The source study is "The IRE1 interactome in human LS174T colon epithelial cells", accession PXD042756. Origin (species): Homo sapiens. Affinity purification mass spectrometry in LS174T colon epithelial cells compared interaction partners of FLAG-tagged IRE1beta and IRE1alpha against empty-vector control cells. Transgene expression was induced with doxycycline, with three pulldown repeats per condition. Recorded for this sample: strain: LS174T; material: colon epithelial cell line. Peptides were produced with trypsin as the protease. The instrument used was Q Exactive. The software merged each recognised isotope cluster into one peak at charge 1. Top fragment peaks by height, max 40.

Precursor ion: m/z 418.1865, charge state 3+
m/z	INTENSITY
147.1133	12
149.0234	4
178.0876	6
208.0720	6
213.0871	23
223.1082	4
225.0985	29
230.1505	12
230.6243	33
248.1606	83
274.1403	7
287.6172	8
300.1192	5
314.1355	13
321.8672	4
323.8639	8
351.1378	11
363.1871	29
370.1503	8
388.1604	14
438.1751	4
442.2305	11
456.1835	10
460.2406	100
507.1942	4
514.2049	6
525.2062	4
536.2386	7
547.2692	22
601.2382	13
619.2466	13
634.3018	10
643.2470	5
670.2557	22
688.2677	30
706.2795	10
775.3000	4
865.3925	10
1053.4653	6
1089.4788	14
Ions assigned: 147.1133 = y1; 248.1606 = y2; 363.1871 = y3; 460.2406 = y4; 230.6243 = y4^2+; 547.2692 = y5; 274.1403 = y5^2+; 634.3018 = y6; 865.3925 = y9; 1089.4788 = y11; 388.1604 = b3; 619.2466 = b6; 706.2795 = b7; 230.1505 = y2-18; 442.2305 = y4-18; 536.2386 = y11-18^2+; 370.1503 = b3-18; 514.2049 = b5-18; 601.2382 = b6-18; 688.2677 = b7-18; 775.3000 = b8-18; 223.1082 = a2; 213.0871 = PD internal; 225.0985 = SH internal; 300.1192 = SPD internal; 314.1355 = PDT internal
First choice: YSHSGSSSPDTK, 99%
PTMs: none; Elemental formula: C51H77N15O22; Cleavages seen: 8 of 11; Residues the ladder does not order: S2-H3, S4-S6